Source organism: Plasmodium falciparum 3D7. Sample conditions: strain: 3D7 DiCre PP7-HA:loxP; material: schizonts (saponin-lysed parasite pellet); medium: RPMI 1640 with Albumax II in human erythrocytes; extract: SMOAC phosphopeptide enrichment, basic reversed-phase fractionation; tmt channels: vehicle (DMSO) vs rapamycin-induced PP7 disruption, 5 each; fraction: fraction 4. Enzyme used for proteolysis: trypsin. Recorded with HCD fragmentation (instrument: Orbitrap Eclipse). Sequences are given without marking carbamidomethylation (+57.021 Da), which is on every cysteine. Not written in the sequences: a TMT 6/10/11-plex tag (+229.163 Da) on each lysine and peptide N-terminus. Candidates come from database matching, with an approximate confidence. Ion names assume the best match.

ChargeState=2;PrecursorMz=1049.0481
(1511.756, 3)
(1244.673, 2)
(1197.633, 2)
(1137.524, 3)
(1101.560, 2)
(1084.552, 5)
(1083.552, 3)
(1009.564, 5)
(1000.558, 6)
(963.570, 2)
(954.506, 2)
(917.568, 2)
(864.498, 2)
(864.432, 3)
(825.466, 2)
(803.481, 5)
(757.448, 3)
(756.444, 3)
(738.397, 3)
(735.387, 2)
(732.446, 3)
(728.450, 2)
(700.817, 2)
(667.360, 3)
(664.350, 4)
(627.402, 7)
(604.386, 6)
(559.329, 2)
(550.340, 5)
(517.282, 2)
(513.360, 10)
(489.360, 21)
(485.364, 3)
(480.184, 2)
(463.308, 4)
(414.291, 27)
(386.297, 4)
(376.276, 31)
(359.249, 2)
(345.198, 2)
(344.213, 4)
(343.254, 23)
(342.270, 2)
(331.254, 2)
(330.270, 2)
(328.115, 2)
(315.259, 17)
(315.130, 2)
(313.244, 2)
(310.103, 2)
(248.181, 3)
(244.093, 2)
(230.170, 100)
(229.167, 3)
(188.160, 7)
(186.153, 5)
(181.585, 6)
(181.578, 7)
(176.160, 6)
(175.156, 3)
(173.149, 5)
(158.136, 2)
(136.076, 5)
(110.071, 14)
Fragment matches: 376.276 y1; 489.360 y2; 604.386 y3; 732.446 y4; 803.481 y5; 343.254 b1; 414.291 b2; 513.360 b3; 627.402 b4; 756.444 b5; 359.249 y1-NH3; 825.466 b6-H3PO4; 954.506 b7-H3PO4; 1083.552 b8-H3PO4; 315.259 a1; 386.297 a2; 485.364 a3; 728.450 a5; 315.130 internal-AQD; 230.170 intact tag
Plausible peptides:
- IAVNES[+79.9663]EEIAQDIK (very strong)
PTMs: phosphorylation on S6 | Mass error: +0.4 ppm | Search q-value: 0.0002